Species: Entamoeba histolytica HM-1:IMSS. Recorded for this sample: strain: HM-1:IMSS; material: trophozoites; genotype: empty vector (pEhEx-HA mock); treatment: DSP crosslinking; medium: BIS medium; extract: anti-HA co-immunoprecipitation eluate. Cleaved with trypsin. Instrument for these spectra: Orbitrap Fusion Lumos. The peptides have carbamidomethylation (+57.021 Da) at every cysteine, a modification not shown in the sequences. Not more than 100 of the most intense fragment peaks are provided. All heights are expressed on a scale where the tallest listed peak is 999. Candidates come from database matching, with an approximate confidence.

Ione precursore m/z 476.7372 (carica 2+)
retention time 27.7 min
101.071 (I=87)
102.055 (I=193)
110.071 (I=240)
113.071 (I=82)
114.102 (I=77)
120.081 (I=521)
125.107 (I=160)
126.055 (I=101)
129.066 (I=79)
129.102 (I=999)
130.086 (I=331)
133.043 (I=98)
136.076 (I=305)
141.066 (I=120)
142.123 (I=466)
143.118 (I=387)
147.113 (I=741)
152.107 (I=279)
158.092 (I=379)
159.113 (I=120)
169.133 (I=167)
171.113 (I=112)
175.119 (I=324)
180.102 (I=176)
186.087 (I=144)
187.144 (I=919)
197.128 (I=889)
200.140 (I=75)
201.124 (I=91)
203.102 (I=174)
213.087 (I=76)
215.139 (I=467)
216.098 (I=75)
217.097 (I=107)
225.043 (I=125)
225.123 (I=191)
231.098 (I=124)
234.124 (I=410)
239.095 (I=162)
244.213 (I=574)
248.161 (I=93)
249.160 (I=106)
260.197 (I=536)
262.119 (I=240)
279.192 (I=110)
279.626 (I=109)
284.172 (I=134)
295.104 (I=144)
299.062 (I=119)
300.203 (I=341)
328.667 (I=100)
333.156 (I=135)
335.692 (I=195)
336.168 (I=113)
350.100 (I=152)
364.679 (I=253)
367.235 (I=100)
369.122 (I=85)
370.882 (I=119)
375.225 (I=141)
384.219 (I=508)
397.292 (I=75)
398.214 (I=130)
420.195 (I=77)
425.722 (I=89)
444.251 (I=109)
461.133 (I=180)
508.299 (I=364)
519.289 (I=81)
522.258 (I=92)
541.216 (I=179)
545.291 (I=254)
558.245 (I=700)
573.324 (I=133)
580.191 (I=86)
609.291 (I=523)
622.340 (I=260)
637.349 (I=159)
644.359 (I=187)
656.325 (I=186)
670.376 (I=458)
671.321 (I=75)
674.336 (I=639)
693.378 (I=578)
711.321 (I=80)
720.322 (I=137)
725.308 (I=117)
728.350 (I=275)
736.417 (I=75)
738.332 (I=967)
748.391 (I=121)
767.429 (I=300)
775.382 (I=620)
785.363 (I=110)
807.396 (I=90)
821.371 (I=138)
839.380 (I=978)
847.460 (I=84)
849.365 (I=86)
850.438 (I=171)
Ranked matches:
#1 LTESM(+15.99)DLK (confident, 99%)
Mods: oxidation on M5
Elemental formula: C39H69N9O16S
Calculated monoisotopic mass: 951.4583 Da
Mass error: +1.6 ppm
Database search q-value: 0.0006
Protein match: Signal peptidase, putative (EHI_031250, C4M4K7)
Taxon: Entamoeba histolytica
Measured neutral mass: 951.460 Da
Stretches of unproven order: none
Identified fragments: y1-18 = 129.102 | y7 = 839.380 | y6 = 738.332 | a2 = 187.144 | b2-18 = 197.128 | y1 = 147.113 | y6-64 = 674.336 | y7-64 = 775.382 | y2 = 260.197 | y5 = 609.291 | b2 = 215.139 | y1-17 = 130.086 | y5-64 = 545.291 | Imm-E = 102.055 | internal SM(+15.99)D = 350.100 | y3 = 375.225 | y7-18 = 821.371 | y6-18 = 720.322 | y4 = 522.258 | y7^2+ = 420.195